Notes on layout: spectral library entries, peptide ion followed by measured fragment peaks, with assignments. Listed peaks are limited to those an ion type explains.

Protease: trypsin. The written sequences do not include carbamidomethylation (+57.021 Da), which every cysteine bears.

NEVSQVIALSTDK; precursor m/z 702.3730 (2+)
101.071 ... 10 (immonium Q)
102.055 ... 42 (immonium E)
129.102 ... 31 (y1-H2O)
147.113 ... 11 (y1)
216.098 ... 73 (a2)
226.082 ... 45 (b2-H2O)
244.093 ... 100 (b2)
315.166 ... 12 (a3)
343.161 ... 44 (b3)
450.220 ... 32 (y4)
563.304 ... 17 (y5)
634.340 ... 33 (y6)
747.423 ... 36 (y7)
846.489 ... 10 (y8)
847.490 ... 10 (y8 M+1)
1061.586 ... 51 (y10)
Certainty: 99%

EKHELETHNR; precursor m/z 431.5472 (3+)
110.070 ... 4 (immonium H)
213.615 ... 5 (y3 2+)
240.131 ... 10 (b2-H2O)
289.158 ... 10 (y2)
345.834 ... 3 (y8 3+)
506.241 ... 5 (b4-H2O)
509.247 ... 9 (y8-H2O 2+)
527.268 ... 8 (y4)
656.302 ... 8 (y5)
748.352 ... 5 (b6-H2O)
880.415 ... 6 (y7-H2O)
898.446 ... 8 (y7)
1035.494 ... 25 (y8)
1292.636 ... 100 (prec)
Certainty: 99%

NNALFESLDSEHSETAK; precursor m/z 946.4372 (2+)
147.113 ... 5 (y1)
186.087 ... 2 (int. NA)
212.067 ... 14 (b2-NH3)
218.151 ... 2 (y2)
229.093 ... 64 (b2)
229.116 ... 2 (int. LD)
261.158 ... 2 (int. LF)
272.136 ... 2 (a3)
283.104 ... 12 (b3-NH3)
300.130 ... 100 (b3)
319.197 ... 6 (y3)
396.188 ... 5 (b4-NH3)
413.214 ... 19 (b4)
535.270 ... 9 (y5)
560.282 ... 2 (b5)
672.332 ... 13 (y6)
888.396 ... 9 (y8)
1003.434 ... 17 (y9)
1116.514 ... 10 (y10)
1203.544 ... 29 (y11)
1314.581 ... 8 (y12-H2O)
1332.582 ... 24 (y12)
1479.659 ... 39 (y13)
Certainty: 99%